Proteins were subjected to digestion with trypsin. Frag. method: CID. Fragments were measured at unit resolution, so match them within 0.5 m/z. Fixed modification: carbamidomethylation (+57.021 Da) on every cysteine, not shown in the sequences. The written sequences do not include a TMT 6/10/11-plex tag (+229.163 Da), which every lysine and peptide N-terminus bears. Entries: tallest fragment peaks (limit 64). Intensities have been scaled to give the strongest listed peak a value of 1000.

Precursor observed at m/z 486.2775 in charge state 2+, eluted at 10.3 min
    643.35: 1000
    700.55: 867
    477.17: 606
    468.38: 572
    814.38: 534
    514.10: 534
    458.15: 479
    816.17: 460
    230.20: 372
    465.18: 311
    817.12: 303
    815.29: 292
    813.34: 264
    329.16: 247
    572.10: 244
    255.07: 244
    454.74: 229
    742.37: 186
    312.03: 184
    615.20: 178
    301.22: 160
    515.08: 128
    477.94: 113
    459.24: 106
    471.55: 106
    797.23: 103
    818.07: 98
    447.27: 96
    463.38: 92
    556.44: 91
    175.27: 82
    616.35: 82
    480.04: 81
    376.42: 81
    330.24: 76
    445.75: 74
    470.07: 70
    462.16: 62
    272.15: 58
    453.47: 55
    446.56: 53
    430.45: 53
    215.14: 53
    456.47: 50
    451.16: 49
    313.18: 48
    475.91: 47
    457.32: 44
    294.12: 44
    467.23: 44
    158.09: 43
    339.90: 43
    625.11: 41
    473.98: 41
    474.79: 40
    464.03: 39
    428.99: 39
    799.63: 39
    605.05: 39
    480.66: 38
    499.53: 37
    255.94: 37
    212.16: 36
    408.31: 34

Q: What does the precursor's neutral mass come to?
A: First m/z − 1.00728, then × 2: 970.540 Da.

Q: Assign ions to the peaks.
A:
y1 175.27
y2 272.15
y6 514.10
b2 458.15
b4 572.10
b6 700.55
b7 797.23
y1-NH3 158.09
y2-NH3 255.07
y3-NH3 312.03
a1 301.22
y3 or b1 329.16
y7 or b5 643.35
p-H2O^2 477.17
b2+i 459.24

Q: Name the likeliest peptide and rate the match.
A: VEGGAGPR
Confidence in the match: secure, 99%
Competing matches: none in contention